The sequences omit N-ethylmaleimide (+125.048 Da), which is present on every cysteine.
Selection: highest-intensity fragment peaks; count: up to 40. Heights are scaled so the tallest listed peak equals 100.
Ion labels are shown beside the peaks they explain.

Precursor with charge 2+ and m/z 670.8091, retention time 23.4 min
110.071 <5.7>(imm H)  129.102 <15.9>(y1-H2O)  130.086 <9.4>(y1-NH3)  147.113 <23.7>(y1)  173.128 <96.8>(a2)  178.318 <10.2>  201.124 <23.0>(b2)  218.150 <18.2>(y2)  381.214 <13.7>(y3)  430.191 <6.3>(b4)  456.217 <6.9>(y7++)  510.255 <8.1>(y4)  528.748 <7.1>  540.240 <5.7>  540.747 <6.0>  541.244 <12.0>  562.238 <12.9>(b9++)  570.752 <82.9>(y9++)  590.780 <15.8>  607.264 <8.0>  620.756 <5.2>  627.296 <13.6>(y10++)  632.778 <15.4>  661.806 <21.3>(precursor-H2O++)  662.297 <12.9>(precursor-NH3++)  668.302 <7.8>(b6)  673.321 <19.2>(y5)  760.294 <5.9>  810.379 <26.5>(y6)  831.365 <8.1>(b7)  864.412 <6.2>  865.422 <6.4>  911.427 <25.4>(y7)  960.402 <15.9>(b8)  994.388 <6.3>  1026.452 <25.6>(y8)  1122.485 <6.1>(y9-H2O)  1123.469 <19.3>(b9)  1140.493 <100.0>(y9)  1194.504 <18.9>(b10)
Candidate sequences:
1) SINDTHYEYAK (99%)
PTMs: none; Molecular formula: C59H85N15O21; Mass error: -0.6 ppm; Cleavages seen: 10 of 10; Specificity: one end was not made by the enzyme

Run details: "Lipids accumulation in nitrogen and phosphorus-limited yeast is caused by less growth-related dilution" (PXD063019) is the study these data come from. Species listed for the study: Yarrowia lipolytica and Rhodotorula toruloides. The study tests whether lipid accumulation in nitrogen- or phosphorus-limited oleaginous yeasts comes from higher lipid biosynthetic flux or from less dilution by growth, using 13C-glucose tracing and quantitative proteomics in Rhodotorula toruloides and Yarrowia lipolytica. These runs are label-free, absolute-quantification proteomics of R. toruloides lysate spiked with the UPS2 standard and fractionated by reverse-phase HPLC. The sample: strain: IFO0880; material: cells; method: label-free data-dependent acquisition, Orbitrap Fusion Lumos. Digestion enzyme: trypsin. MS2 fragmentation method: HCD.